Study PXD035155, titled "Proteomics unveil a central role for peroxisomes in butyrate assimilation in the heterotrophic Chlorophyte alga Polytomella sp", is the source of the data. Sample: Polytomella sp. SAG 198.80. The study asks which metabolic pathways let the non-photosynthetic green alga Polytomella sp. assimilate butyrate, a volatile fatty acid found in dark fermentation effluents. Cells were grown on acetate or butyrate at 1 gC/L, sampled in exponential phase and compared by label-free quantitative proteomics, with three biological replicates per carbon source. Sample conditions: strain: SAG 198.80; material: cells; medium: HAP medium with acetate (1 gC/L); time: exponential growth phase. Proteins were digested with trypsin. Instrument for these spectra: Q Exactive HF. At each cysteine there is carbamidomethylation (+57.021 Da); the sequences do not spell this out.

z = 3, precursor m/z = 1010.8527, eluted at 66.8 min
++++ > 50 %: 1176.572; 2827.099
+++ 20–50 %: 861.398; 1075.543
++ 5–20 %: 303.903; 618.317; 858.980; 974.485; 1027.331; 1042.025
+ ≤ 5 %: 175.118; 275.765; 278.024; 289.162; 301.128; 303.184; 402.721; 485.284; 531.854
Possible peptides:
* GWGLVEFETPELAIQAITTLNETEVGGR (90%)
Modified residues: none
Intensity explained: 63%
Backbone bonds with an ion: 8 of 27
From protein: Uncharacterized protein (PPAR00522_LOCUS20452, A0A7S0VLB8)
Measured neutral mass: 3029.536 Da
Order not fixed by the main ion series: G1-G3, L4-I17, N21-E22, T23-V25
Annotation: [(175.118, "y1+"), (289.162, "y3+"), (618.317, "y6+"), (861.398, "y8+"), (974.485, "y9+"), (1075.543, "y10+"), (1176.572, "y11+"), (301.128, "b3+")]